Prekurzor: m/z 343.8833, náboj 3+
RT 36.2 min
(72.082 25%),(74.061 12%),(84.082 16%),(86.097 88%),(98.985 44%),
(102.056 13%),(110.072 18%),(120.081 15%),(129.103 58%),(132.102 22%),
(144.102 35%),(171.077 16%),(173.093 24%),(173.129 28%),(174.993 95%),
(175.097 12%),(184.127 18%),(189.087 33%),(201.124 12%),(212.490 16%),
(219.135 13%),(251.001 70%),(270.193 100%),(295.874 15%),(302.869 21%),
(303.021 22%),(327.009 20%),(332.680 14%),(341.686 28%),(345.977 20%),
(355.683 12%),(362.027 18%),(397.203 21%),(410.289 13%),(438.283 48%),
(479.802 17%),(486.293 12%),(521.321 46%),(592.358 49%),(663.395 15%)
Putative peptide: RLPAAFRKA (0.99)
Precursor mass error: +3.6 ppm; Matched intensity: 36%; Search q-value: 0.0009; Source protein: Tubulin epsilon and delta complex protein 2 (TEDC2, Q7L2K0); Residues: 206-214; Measured neutral mass: 1028.628 Da
Explained peaks: 521.32: y4 | 592.36: y5 +A | 663.40: y6 +A | 270.19: b2 +RL | 184.13: b3^2 +P | 438.28: b4 +A | 201.12: y2-NH3 | 410.29: a4 | 84.08: K-NH3 immonium | 86.10: L/I immonium | 120.08: F immonium

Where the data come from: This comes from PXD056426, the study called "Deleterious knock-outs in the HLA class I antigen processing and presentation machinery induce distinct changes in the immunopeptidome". Species of origin: Homo sapiens. The sample: strain: HAP1; material: cultured cells; extract: HLA class I immunopeptides (W6/32 immunoprecipitation). These are peptides measured without any protease digest. Spectra were acquired by HCD fragmentation; the instrument was Q Exactive HF.